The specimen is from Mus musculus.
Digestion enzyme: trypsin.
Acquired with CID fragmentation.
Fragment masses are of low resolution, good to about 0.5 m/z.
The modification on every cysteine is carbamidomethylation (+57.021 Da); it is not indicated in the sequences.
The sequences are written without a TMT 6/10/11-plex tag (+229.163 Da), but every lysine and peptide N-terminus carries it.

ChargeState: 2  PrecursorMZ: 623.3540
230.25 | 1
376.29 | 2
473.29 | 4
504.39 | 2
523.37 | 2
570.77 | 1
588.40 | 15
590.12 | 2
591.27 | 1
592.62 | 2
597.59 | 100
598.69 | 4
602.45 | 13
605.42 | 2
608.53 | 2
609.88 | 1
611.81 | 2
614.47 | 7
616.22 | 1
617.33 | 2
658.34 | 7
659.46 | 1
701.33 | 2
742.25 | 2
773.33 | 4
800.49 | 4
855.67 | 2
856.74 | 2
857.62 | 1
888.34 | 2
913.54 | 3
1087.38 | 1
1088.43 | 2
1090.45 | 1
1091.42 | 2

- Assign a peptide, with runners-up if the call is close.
  QDDLVISAR (firm, 99%)

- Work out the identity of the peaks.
  * 473.29 = b2
* 588.40 = b3
* 614.47 = precursor-18^2+
* 658.34 = y6
* 659.46 = y6 isotope
* 773.33 = y7
* 800.49 = b5
* 913.54 = b6

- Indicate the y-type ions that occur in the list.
  y6 and y7.

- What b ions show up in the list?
  b2, b3, b5 and b6.

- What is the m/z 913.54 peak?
  m/z: 913.54 | Ion: b6 | Description: the first 6 residues (QDDLVI), charge 1+

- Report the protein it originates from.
  Diacylglycerol lipase-alpha (Dagla, Q6WQJ1), residues 1036 to 1044.